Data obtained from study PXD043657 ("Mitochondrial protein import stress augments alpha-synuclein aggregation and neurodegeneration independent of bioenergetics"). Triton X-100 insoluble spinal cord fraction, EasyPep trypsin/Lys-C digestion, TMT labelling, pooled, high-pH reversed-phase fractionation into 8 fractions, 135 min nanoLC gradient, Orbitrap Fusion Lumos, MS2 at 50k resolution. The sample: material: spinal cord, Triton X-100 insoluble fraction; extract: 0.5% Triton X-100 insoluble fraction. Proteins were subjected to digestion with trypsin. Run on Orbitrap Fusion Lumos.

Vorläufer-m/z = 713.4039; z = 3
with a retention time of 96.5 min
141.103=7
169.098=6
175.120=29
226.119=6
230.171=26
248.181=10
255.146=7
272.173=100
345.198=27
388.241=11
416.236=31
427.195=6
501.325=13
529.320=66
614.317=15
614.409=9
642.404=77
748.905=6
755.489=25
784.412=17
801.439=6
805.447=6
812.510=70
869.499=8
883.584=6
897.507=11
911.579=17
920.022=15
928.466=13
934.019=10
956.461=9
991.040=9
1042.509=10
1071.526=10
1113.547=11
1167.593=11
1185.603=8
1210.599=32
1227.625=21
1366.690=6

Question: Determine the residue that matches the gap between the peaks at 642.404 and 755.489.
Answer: Observed 113.085, residue mass 113.084, matched to leucine or isoleucine (L/I).

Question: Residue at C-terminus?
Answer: Arginine, R.

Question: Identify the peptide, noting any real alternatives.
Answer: [+229.1629]-DALLLGVPAGSNPFREPR
Assignment confidence: 0.99

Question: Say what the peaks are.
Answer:
141.103: internal PA-CO
169.098: internal PA
175.120: y1
226.119: internal PAG
230.171: whole tag
255.146: y2-NH3
272.173: y2
345.198: b1
388.241: a2
416.236: b2
427.195: internal PAGSN
501.325: a3
529.320: b3
614.317: y11 2+
614.409: a4
642.404: b4
748.905: y14 2+
755.489: b5
784.412: y6-NH3
801.439: y6
805.447: y15 2+
812.510: b6
869.499: b15 2+
883.584: a7
897.507: y17 2+
911.579: b7
934.019: b16 2+
1042.509: y9-NH3
1113.547: y10-NH3
1210.599: y11-NH3
1227.625: y11
1366.690: y13-NH3

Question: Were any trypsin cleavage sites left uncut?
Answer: Uncut after R15; total 1.